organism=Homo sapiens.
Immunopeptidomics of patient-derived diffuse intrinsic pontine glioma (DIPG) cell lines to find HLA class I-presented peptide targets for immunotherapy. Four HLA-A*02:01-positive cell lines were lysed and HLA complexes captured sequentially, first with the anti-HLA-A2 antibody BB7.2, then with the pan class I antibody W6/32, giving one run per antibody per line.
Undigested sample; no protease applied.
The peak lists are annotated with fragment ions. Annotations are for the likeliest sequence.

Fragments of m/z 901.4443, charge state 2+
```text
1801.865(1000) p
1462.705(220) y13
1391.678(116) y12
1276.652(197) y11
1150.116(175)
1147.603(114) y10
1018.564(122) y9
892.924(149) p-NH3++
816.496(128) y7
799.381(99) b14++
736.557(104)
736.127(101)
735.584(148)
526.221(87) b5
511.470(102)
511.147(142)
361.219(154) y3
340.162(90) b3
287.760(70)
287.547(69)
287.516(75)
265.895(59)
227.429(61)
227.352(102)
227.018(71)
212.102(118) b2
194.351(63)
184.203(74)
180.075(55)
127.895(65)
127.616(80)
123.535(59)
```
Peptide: PNQADEEAMTQIIRVS - 99%
Mods: none
Elemental formula: C74H124N22O28S
Monoisotopic mass: 1800.8676 Da
Explained intensity: 61%
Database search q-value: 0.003
Source protein: Nuclear transcription factor Y subunit alpha (NFYA, P23511)
Neutral mass: 1800.874 Da
Stretches of unproven order: P1-N2, A8-M9, T10-I13, V15-S16